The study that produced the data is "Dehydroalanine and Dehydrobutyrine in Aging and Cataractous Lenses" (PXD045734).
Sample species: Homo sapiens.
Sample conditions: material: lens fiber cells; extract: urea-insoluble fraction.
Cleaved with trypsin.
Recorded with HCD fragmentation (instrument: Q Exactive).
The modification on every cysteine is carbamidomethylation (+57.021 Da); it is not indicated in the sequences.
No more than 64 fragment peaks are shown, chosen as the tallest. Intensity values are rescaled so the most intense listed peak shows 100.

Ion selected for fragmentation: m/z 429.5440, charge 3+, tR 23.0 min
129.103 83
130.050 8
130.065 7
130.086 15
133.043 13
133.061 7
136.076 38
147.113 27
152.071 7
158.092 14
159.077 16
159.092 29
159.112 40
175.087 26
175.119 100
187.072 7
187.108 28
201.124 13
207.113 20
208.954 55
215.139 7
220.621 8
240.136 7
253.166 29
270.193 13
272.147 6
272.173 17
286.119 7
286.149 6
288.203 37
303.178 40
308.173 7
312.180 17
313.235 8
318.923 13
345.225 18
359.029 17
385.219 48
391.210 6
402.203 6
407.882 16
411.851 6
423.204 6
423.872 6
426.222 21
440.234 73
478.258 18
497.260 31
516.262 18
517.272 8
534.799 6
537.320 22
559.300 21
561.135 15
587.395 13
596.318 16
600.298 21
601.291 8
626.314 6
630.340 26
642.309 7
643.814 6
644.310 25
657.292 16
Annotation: y1 at 175.119, y2 at 312.180, y3 at 426.222, y4 at 497.260, y5 at 657.292, y10(2+) at 600.298, b3 at 391.210, b5 at 559.300, b6 at 630.340, y1-NH3 at 158.092, a2 at 207.113, precursor-NH3(3+) at 423.872, precursor(2+) at 643.814, internal PAA at 240.136, imm C(cam) at 133.043
Candidate sequences:
  SFRPAACANHR: 0.99
Mods: only the fixed ones
Elemental formula: C53H83N21O15S
Calculated monoisotopic mass: 1285.6098 Da
Error: +0.3 ppm
Intensity explained: 26%
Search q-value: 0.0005
From protein: Beta-crystallin A4 (CRYBA4, P53673)
Location: 93-103
Protein's organism: Homo sapiens
Neutral mass: 1285.610 Da
Order taken from the database: F2-R3, P4-A5